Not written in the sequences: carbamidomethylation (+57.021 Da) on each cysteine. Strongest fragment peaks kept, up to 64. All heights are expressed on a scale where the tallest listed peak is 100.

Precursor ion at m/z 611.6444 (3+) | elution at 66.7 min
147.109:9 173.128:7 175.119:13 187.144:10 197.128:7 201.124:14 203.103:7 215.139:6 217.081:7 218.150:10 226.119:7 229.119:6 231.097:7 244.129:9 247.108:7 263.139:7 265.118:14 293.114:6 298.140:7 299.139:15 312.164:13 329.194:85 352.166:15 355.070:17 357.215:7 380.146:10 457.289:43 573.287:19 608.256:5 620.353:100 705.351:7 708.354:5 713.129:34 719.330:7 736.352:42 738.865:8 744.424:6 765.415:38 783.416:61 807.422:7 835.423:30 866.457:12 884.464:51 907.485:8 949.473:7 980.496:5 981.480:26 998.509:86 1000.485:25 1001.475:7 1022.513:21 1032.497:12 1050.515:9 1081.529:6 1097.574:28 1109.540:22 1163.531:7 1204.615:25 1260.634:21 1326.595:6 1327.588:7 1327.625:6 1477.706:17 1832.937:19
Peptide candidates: {"KDLSEYVNTYYKPGR": 0.99}
Modified residues: none; Formula: C83H125N21O26; Measured neutral mass: 1831.911 Da
Peak annotations: 620.353 -> y5+, 998.509 -> y8+, 329.194 -> y3+, 783.416 -> y6+, 884.464 -> y7+, 457.289 -> y4+, 736.352 -> b6+, 835.423 -> b7+, 1097.574 -> y9+, 981.480 -> y8-NH3+, 1260.634 -> y10+, 573.287 -> b5+, 265.118 -> int. TY, 175.119 -> y1+, 312.164 -> y3-NH3+, 1032.497 -> b9-H2O+, 866.457 -> y7-H2O+, 380.146 -> int. SEY, 244.129 -> b2+, 1050.515 -> b9+, 738.865 -> y12++, 719.330 -> b6-NH3+, 217.081 -> int. SE, 226.119 -> b2-H2O+, 263.139 -> int. YV, 357.215 -> b3+, 949.473 -> b8+, 807.422 -> a7+, 247.108 -> int. TY-H2O, 293.114 -> int. EY, 229.119 -> int. DL, 980.496 -> y8-H2O+, 708.354 -> a6+
Another precursor seems to contribute: LSDYENQLLK/2 at m/z 611.82, with 201.124 -> b2+, 608.256 -> b5+, 744.424 -> y6+, 907.485 -> y7+, 1022.513 -> y8+

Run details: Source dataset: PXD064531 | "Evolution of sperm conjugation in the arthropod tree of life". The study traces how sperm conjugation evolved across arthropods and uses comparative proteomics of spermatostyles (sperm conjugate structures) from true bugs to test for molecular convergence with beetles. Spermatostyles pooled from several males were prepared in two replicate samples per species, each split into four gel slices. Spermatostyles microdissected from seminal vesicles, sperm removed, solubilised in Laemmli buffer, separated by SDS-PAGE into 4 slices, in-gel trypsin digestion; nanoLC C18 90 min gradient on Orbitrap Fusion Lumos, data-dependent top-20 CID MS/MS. Experimental condition: organism: Cuerna striata; material: spermatostyles (pooled from several males); extract: SDS-PAGE gel slice, in-gel tryptic digest; fraction: gel slice 3. enzyme=trypsin. Acquisition was done on Orbitrap Fusion Lumos.